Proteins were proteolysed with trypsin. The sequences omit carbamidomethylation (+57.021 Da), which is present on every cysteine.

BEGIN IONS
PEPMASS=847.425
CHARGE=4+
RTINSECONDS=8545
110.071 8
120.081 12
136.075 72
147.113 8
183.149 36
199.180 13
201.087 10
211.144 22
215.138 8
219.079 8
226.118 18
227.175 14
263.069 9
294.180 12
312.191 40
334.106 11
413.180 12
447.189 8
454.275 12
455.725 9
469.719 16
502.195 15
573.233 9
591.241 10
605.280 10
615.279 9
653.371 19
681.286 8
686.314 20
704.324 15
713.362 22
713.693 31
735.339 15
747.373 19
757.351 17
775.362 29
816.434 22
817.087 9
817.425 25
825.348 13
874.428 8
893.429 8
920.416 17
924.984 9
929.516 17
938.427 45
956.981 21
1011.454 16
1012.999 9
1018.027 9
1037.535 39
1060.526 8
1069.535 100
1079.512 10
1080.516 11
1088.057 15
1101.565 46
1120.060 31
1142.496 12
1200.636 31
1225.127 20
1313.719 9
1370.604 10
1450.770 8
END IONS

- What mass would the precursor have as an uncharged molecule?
  The calculation (m/z − 1.00728) × 4 returns 3385.671 Da.

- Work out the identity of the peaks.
  147.113  y1 +K
454.275  y4 +GHI
653.371  y6 +AQ
816.434  y7 +Y
929.516  y8 +I
1101.565  y10 +GD
1200.636  y11 +V
1313.719  y12 +L
1450.770  y13 +H
956.981  y17^2
1069.535  y19^2 +PQ
713.362  y19^3
1120.060  y20^2 +T
1225.127  y22^2 +PI
817.087  y22^3
591.241  b6
704.324  b7 +I
775.362  b8 +A
938.427  b9 +Y
924.984  y17-CH4SO^2
1037.535  y19-CH4SO^2
1060.526  y19-H2O^2
1088.057  y20-CH4SO^2
502.195  b5-H2O
573.233  b6-H2O
686.314  b7-H2O
757.351  b8-H2O
874.428  b9-CH4SO
920.416  b9-H2O
747.373  a8
183.149  int. PI-CO
211.144  int. PI
215.138  int. IT
219.079  int. M[+15.9949]A
226.118  int. PQ
263.069  int. DM[+15.9949]
294.180  int. PIT-H2O
312.191  int. PIT
334.106  int. DM[+15.9949]A
447.189  int. DM[+15.9949]AI
110.071  imm(H)
136.075  imm(Y)
713.693  y19^3 isotope

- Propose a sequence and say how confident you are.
  ASVDM[+15.9949]AIAYPITPQSEVM[+15.9949]HLVGDIYAQGHIK, confident, 99%

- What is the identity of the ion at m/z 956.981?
  What appears at m/z 956.981 is y17^2, namely the last 17 residues (SEVMHLVGDIYAQGHIK), charge 2+.

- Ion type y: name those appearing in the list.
  y1, y4, y6, y7, y8, y10, y11, y12, y13, y17, y19, y20 and y22.

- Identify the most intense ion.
  m/z 1069.535 is labelled y19^2, which refers to the last 19 residues (PQSEVMHLVGDIYAQGHIK), charge 2+.